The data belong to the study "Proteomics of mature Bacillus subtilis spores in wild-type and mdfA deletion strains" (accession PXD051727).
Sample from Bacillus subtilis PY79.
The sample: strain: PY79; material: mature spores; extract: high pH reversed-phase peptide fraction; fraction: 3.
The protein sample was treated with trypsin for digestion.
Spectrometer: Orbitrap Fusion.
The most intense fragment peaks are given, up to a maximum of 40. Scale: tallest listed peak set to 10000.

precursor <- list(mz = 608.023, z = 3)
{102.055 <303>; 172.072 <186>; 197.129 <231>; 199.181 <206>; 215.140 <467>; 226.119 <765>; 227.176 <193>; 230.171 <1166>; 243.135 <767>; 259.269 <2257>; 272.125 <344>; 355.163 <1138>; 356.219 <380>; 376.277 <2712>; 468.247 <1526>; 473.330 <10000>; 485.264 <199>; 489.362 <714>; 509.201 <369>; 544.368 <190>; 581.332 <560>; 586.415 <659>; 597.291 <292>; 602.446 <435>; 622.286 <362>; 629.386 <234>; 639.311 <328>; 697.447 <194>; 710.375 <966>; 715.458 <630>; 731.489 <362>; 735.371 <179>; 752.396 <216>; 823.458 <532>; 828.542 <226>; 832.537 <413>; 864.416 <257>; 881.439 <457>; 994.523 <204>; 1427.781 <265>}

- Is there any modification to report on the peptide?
  Yes, it has a TMT 6/10/11-plex tag on K14.

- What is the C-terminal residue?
  K, lysine.

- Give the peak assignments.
  y1 +K(+229.16) 376.28
y2 +P 473.33
y3 +L 586.42
y4 +E 715.46
y5 +L 828.54
b2 +GN 172.07
b6 639.31
b7 +I 752.40
b8 +E 881.44
b9 +L 994.52
y4-H2O 697.45
b5-NH3 509.20
b6-NH3 622.29
b7-NH3 735.37
b8-NH3 864.42
int LI-CO 199.18
int EL-CO 215.14
int PQ 226.12
int LI 227.18
int EL 243.14
int PQE 355.16
int ELI 356.22
int PQEL 468.25
int ELIE 485.26
int PQELI 581.33
int PQELIE 710.38
imm E 102.06
whole tag 230.17

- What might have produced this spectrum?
  1) GNPQELIELLELPK(+229.16) (confident)

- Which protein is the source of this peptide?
  FMN reductase [NAD(P)H] (nfrA2, P94424), residues 140 to 153.

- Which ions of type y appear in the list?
  y1, y2, y3, y4 and y5.

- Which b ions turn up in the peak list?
  b2, b6, b7, b8 and b9.